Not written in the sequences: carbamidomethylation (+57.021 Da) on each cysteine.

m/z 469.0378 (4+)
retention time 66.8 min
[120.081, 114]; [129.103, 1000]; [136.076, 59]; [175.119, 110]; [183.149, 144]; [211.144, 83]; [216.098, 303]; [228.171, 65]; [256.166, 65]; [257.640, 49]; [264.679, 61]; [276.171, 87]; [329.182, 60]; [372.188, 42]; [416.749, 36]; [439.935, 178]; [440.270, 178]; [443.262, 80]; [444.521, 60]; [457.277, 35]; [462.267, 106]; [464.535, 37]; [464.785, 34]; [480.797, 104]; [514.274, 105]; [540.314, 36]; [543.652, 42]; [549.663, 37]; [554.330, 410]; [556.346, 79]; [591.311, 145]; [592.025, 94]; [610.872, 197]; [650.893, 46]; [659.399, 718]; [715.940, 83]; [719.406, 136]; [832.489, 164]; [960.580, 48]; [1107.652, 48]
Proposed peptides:
* VKTNLPIFKLKESTVR, very strong
Chemical formula: C86H149N23O23
Theoretical neutral mass: 1872.1197 Da
Error: +1.3 ppm
Matched intensity: 68%
Bonds covered: 12 of 15
Protein: Sorting nexin-3 (SNX3, O60493)
Organism: Homo sapiens
Order taken from the database: T3-N4, S13-V15
Matched peaks:
120.081: immonium F
175.119: y1
211.144: b2-NH3
216.098: internal TN
228.171: b2
276.171: internal FK
329.182: internal TNL
416.749: y7++
439.935: y11+++
440.270: y11+++ M+1
443.262: b4
457.277: b8++
462.267: y4
464.535: precursor-H2O++++
464.785: precursor-NH3++++
480.797: y8++
554.330: y9++
556.346: b5
591.311: y5
592.025: y15+++
610.872: y10++
659.399: y11++
715.940: y12++
719.406: y6
832.489: y7
960.580: y8
1107.652: y9

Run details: Taxon: Homo sapiens. Experimental condition: strain: K562; material: cytoplasmic fraction; extract: total protein; method: nanoLC-MS/MS Q Exactive Plus, data-dependent; fraction: unfractionated. The digestion used trypsin. Tandem mass spectra were obtained by HCD.